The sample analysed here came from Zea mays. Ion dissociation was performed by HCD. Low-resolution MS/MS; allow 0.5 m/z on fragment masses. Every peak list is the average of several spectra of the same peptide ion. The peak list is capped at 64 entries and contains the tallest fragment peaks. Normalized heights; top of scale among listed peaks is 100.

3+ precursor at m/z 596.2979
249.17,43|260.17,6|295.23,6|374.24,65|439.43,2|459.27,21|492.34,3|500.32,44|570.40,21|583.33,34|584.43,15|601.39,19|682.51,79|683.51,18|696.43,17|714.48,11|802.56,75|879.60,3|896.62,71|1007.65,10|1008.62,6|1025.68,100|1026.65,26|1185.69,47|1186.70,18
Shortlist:
- EFDIPC[Carbamidomethyl]ELTIVSAHR - 90%
Modified residues: carbamidomethylation on C6 | Formula: C78H123N21O25S | Monoisotopic mass: 1785.8720 Da | Intensity explained: 65% | Cleavages seen: 4 of 14 | Stretches of unproven order: E1-P5, L8-T9, I10-R15
Identified fragments: [(682.51, "y6"), (896.62, "y8"), (1025.68, "y9"), (1185.69, "y10"), (295.23, "y2-NH3"), (879.60, "y8-NH3"), (1007.65, "y9-H2O"), (260.17, "b2-NH3"), (374.24, "b3-H2O"), (249.17, "a2"), (683.51, "y6 isotope"), (1026.65, "y9 isotope"), (1186.70, "y10 isotope")]